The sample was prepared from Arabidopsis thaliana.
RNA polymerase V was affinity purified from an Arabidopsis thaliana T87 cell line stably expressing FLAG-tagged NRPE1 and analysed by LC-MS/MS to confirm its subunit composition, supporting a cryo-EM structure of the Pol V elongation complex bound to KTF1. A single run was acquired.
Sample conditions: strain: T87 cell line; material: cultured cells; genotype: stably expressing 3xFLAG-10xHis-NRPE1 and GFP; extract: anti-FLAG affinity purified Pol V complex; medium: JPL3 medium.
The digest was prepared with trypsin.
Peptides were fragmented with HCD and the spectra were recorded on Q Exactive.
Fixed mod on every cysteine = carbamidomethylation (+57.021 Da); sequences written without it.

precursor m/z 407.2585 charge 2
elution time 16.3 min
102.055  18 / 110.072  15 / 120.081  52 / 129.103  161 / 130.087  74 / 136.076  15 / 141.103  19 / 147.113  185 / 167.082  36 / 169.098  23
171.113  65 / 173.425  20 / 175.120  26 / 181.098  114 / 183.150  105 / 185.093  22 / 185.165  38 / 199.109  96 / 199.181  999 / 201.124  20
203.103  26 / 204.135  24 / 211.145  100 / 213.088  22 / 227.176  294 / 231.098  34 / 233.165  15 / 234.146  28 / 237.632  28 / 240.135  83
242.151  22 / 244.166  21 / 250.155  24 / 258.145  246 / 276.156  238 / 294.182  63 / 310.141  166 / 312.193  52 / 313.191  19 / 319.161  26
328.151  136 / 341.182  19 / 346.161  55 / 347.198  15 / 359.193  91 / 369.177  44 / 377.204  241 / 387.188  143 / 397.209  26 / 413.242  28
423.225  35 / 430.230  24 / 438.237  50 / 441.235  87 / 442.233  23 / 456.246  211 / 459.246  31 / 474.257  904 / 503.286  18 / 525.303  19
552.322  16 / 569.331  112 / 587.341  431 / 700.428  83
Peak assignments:
147.113	y1
276.156	y2
377.204	y3
474.257	y4
237.632	y4++
587.341	y5
700.428	y6
227.176	b2
129.103	y1-H2O
130.087	y1-NH3
258.145	y2-H2O
359.193	y3-H2O
456.246	y4-H2O
569.331	y5-H2O
199.181	a2
171.113	int(PT-CO)
181.098	int(PT-H2O)
183.150	int(LP-CO)
199.109	int(PT)
203.103	int(TE-CO)
211.145	int(LP)
213.088	int(TE-H2O)
231.098	int(TE)
294.182	int(LPT-H2O)
310.141	int(PTE-H2O)
312.193	int(LPT)
328.151	int(PTE)
441.235	int(LPTE)
102.055	imm(E)
Putative peptide: IILPTEK, high
Modified residues: none | Monoisotopic mass: 812.5008 Da | Mass error: +2.1 ppm | Backbone bonds with an ion: 6 of 6 | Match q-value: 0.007